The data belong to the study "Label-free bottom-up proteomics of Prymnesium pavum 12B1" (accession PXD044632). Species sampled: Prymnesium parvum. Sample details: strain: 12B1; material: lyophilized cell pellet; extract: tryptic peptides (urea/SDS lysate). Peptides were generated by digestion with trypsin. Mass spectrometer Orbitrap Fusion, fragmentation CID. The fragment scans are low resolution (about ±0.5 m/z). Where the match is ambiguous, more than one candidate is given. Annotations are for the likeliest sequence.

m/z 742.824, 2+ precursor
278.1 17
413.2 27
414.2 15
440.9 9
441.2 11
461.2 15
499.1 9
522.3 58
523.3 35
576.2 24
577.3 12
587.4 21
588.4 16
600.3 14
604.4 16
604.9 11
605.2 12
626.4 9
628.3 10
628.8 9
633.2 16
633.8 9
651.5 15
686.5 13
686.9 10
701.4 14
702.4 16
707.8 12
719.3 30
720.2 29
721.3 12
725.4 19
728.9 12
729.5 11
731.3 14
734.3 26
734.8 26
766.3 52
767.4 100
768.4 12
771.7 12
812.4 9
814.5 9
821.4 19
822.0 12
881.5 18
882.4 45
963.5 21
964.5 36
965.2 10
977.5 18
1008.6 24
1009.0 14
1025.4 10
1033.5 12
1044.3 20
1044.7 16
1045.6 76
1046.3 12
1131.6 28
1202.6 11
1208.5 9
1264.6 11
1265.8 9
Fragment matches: 522.3 = y4, 766.3 = y6 +PF, 881.5 = y7 +D, 1044.3 = y8 +Y, 1264.6 = y10 +GY, 278.1 = b3 +GYG, 441.2 = b4 +Y, 719.3 = b6 +YD, 963.5 = b8 +PF, 701.4 = b6-H2O, 413.2 = a4, 576.2 = a5, 604.4 = b5 or y9^2
Call: GYGYYDPFPYSR
ID confidence: 99%
Also possible: nothing close
Neutral mass: 1483.633 Da